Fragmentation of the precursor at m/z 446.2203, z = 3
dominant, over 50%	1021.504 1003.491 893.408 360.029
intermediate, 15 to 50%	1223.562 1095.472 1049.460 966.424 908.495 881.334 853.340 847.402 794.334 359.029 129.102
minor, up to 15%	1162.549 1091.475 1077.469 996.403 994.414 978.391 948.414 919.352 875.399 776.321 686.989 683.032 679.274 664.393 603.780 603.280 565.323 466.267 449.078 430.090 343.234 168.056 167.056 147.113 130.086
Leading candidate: LSDPFGPELPVK and a calcium ion in place of two protons (+37.947 Da), position not fixed by the fragments 90%
Source protein: aconitate hydratase (g.37025, A0A1B6G2I2)
Location: 297-308
Neutral mass: 1335.639 Da
What each peak is: y1 (147.113); y3 (343.234); y9 (1021.504); y11 (1223.562); b8 (881.334); b9 (994.414); b10 (1091.475); y1-H2O (129.102); y1-NH3 (130.086); y9-H2O (1003.491); y11-H2O 2+ (603.280); a8 (853.340); a9 (966.424); internal-PFGPE(+37.95)L (679.274); y11-H2O 2+ isotope (603.780)

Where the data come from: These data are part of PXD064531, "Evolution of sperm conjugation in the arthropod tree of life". The peptides come from proteins digested with trypsin. Measurements were performed with Orbitrap Fusion Lumos as the instrument.